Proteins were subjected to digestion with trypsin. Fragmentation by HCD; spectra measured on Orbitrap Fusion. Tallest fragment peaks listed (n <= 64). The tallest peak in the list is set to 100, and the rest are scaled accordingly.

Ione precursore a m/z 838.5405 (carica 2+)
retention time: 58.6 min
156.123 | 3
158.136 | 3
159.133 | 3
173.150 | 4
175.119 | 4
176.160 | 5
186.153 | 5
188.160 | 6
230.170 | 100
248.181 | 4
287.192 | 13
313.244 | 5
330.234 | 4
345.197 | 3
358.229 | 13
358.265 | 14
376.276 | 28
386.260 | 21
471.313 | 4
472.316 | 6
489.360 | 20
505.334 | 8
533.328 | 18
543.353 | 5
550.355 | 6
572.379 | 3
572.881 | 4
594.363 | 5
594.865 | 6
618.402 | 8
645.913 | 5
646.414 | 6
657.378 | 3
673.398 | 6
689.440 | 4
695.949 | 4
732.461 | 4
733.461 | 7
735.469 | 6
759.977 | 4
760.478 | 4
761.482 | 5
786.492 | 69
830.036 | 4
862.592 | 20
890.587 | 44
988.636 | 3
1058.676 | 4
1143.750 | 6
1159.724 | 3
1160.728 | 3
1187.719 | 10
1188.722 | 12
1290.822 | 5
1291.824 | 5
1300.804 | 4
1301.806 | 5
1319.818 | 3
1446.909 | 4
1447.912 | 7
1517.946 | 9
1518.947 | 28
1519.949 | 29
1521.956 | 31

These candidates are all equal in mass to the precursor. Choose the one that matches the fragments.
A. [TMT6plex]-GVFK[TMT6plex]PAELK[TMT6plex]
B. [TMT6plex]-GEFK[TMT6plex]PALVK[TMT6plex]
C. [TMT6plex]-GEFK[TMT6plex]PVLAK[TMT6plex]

Select A ([TMT6plex]-GVFK[TMT6plex]PAELK[TMT6plex]). How many b and y ions match? 17 for A, 4 for B and 4 for C.

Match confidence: confident
Peaks accounted for:
230.17,intact tag
287.19,b1
358.27,a2
376.28,y1
386.26,b2
489.36,y2
505.33,a3
533.33,b3
572.38,y6(2+)
572.88,y6(2+)+i
594.36,b7(2+)
594.87,b7(2+)+i
618.40,y3
645.91,y7(2+)
646.41,y7(2+)+i
689.44,y4
786.49,y5
862.59,a4
890.59,b4
1058.68,b6
1143.75,y6
1159.72,a7
1160.73,a7+i
1187.72,b7
1188.72,b7+i
1290.82,y7
1291.82,y7+i
1300.80,b8
1301.81,b8+i